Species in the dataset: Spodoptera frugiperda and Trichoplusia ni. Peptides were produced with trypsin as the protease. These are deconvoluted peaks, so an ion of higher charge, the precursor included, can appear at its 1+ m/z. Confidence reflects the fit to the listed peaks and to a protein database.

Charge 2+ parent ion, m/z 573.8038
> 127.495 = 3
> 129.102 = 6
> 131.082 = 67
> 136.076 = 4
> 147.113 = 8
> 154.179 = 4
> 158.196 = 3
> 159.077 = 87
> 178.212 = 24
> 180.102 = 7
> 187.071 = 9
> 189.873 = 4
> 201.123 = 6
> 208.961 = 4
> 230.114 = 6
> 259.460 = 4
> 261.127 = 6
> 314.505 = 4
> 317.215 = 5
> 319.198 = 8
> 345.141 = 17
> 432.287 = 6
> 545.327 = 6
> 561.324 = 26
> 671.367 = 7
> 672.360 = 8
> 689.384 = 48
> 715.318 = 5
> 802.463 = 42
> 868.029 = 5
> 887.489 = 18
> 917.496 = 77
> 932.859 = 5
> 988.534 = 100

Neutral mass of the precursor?
Subtract 1.00728 from the m/z and multiply the result by 2: 1145.593 Da.

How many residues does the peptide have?
11 amino acid residues.

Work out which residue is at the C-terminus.
K, lysine.

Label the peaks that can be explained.
ion	m/z
y1 +K	147.113
y3 +TA	319.198
y4 +L	432.287
y5 +E	561.324
y6 +Q	689.384
y7 +L	802.463
y8 +D	917.496
y9 +A	988.534
b2 +SA	159.077
b3 +A	230.114
b4 +D	345.141
y1-18	129.102
y2-17	201.123
y6-18	671.367
y6-17	672.360
a2	131.082
AD internal	187.071

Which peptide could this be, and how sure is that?
SAADLQELTAK
Match probability: 99%

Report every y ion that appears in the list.
y1, y3, y4, y5, y6, y7, y8 and y9.